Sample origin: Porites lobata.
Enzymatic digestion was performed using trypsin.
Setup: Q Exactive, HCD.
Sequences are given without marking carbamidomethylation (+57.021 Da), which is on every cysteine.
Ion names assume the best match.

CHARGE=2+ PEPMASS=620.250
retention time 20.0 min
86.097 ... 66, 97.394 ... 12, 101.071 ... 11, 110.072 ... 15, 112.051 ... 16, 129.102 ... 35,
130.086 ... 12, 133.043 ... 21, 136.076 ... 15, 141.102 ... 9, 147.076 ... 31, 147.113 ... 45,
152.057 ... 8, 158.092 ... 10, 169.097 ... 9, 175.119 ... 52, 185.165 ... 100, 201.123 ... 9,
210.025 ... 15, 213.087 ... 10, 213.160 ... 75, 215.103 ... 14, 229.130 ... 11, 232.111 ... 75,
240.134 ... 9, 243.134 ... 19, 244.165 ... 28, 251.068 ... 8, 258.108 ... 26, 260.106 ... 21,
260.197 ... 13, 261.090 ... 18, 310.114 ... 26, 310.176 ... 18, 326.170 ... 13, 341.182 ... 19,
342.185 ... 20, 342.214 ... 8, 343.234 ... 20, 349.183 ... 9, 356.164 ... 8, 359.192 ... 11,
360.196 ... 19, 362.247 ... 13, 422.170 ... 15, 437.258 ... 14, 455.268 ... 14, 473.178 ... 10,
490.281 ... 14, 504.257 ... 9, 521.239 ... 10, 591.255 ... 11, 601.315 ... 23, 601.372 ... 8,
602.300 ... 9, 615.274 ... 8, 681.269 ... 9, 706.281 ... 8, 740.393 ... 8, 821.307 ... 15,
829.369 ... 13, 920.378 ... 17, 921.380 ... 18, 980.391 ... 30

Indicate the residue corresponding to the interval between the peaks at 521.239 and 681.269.
The spacing of 160.030 matches cysteine (C) with carbamidomethylation, whose residue mass is 160.031.

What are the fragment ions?
* 147.11 = y1
* 422.17 = y3
* 521.24 = y4
* 681.27 = y5
* 980.39 = y8
* 260.11 = b2
* 129.10 = y1-H2O
* 130.09 = y1-NH3
* 133.04 = a1
* 232.11 = a2

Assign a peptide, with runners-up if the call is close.
  CVNNACVCDK - 0.99